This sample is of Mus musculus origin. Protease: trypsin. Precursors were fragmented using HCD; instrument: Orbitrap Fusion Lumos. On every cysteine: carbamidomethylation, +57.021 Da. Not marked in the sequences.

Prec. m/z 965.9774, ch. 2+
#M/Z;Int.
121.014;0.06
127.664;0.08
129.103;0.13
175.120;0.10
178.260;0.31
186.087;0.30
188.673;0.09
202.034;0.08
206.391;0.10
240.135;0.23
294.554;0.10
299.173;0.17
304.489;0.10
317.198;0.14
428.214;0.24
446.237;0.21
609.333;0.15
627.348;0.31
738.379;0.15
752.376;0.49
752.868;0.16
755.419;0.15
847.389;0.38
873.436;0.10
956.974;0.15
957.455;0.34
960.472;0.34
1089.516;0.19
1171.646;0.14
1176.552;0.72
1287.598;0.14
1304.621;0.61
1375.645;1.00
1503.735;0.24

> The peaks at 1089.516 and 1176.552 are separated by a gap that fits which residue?
The gap comes to 87.036. The residue that fits is serine (S), residue mass 87.032.

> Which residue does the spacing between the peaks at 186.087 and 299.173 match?
Between the peaks lies a gap of 113.086, matching leucine or isoleucine (L/I), for which the residue mass is 113.084.

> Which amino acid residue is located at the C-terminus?
Residue: arginine (R).

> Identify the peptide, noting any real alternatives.
ANLEKAQSELSGAADEAAR [almost certain, 99%]

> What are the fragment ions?
y1 175.120; y3 317.198; y4 446.237; y9 847.389; y10 960.472; y11 1089.516; y12 1176.552; y13 1304.621; y14 1375.645; y15 1503.735; y15++ 752.376; y17++ 873.436; b2 186.087; b3 299.173; b4 428.214; b6 627.348; b7 755.419; y13-NH3 1287.598; b6-H2O 609.333; b7-NH3 738.379; p-H2O++ 956.974; p-NH3++ 957.455

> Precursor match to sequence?
m/z calculated: 965.9769. Resulting error: +0.5 ppm.